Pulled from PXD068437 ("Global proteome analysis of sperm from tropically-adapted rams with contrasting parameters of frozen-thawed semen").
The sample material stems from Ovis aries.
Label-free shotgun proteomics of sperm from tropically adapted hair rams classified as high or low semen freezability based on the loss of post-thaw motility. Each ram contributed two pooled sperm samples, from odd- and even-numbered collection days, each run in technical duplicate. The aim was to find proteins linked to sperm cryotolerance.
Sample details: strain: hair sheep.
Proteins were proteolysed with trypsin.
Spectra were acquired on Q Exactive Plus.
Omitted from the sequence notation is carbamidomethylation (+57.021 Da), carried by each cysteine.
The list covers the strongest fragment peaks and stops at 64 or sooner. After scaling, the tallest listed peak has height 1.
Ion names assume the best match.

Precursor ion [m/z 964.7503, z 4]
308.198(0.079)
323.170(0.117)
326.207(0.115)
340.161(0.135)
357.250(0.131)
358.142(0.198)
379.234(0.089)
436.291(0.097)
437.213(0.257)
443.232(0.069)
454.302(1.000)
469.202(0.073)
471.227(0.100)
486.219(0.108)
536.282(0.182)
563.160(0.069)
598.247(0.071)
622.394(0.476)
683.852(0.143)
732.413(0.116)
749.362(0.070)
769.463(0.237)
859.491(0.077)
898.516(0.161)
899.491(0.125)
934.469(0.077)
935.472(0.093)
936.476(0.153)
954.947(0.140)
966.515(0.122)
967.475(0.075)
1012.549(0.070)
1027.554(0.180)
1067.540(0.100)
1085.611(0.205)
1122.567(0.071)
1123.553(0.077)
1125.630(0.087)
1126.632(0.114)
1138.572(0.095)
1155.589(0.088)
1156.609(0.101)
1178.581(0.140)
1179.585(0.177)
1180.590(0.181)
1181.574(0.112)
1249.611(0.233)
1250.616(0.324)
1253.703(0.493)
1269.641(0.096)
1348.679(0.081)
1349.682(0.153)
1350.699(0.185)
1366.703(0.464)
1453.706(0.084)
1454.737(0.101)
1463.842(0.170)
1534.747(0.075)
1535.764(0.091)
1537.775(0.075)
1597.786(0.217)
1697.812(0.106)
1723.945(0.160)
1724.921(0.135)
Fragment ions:
454.302,y(4)
622.394,y(6)
1366.703,y(12)
437.213,PPQN internal
769.463,y(7)
1597.786,y(15)
358.142,b(3)
536.282,PPQNV internal
1027.554,y(9)
898.516,y(8)
1723.945,b(16)
1349.682,y(12)-NH3
683.852,y(12) 2+
1178.581,y(22)-H2O 2+
340.161,PQN internal
357.250,y(3)
323.170,QPP internal
471.227,b(4)
436.291,y(4)-H2O
1269.641,y(11)
1138.572,y(10)-NH3
1535.764,b(29)-NH3 2+
379.234,PLPA internal
1155.589,y(10)
1453.706,y(13)
1348.679,y(12)-H2O
308.198,PLP internal
469.202,PNQE internal
1122.567,y(21)-NH3 2+
598.247,PNQEE internal
443.232,a(4)
Proposed peptide: MEPLPAPQGTLPHLLQPPQNVGSSPNQEEFPAPPLK
Assignment confidence: 90%
Modified residues: none
Molecular formula: C174H271N45O52S
Precursor error: +1.4 ppm
Precursor neutral mass: 3854.972 Da
Stretches of unproven order: M1-P3, P5-Q16, P17-V21, G22-S23, P31-A32, P34-K36